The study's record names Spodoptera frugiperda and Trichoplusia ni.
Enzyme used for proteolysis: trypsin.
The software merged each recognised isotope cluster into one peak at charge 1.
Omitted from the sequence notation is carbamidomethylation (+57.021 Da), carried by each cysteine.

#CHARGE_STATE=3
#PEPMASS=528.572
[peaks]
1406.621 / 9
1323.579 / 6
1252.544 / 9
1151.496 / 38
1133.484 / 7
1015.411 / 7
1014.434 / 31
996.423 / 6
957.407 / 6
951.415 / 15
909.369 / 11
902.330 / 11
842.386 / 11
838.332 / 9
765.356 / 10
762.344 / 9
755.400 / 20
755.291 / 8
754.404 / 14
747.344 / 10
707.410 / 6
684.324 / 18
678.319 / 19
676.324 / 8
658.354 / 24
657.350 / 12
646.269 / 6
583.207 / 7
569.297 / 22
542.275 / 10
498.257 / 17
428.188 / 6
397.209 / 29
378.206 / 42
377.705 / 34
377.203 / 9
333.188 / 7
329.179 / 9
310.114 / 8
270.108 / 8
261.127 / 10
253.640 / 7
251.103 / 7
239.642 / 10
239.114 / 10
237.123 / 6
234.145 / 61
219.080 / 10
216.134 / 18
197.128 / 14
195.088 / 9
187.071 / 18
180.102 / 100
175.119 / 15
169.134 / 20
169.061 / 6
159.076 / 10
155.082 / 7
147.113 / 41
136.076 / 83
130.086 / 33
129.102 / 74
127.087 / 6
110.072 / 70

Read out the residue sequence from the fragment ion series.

Neutral mass 1582.694 Da (precursor m/z 528.572, 3+).

y ladder as read from the C-terminus, with water plus a proton (19.018) as the base:
y1 147.113: +128.095 = K
y2 234.145: +87.032 = S
y3 397.209: +163.064 = Y
y4 498.257: +101.048 = T
y5 569.297: +71.040 = A
y6 684.324: +115.027 = D
y8 842.386: +158.062 = a gap that fits A + S, or G + T (order open)
y9 957.407: +115.021 = D
y10 1014.434: +57.027 = G
y11 1151.496: +137.062 = H
y12 1252.544: +101.048 = T
y13 1323.579: +71.035 = A
Remainder from the last y ion to MH+: 260.12 = a gap that fits L/I + M(+15.99), or P + Y (order open)

The b ladder begins at 1.007 (a proton) and is read from the N-terminus:
b2 261.127: +260.120 = a gap that fits L/I + M(+15.99), or P + Y (order open)
b? 1015.411: +754.284 = a stretch that the mass alone does not identify

Partial sequence: [260.120]ATHGD[158.062]DATYSK.

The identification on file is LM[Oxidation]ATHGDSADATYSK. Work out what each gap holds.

260.120 Da is LM[Oxidation], whose residues add up to 260.119.
158.062 Da is SA, whose residues add up to 158.069.
The whole peptide comes to 1582.693 Da, against 1582.694 measured.

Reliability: 90%
Could also be: LMSTHGDSADATYSK: 5%
Assigned peaks (best match):
136.076: Imm-Y
129.102: y1-H2O
110.072: Imm-H
234.145: y2
147.113: y1
1151.496: y11
130.086: y1-NH3
1014.434: y10
397.209: y3
569.297: y5
678.319: b7-CH4SO
187.071: internal AD
684.324: y6
216.134: y2-H2O
498.257: y4
951.415: b10-CH4SO
197.128: b2-CH4SO
842.386: y8
159.076: internal SA
261.127: b2
219.080: internal M[Oxidation]A
765.356: b8-CH4SO
239.114: internal TH
1252.544: y12
195.088: internal HG
1406.621: y14-CH4SO
310.114: internal HGD
1133.484: y11-H2O
251.103: internal YS
1015.411: b10
957.407: y9
1323.579: y13
996.423: y10-H2O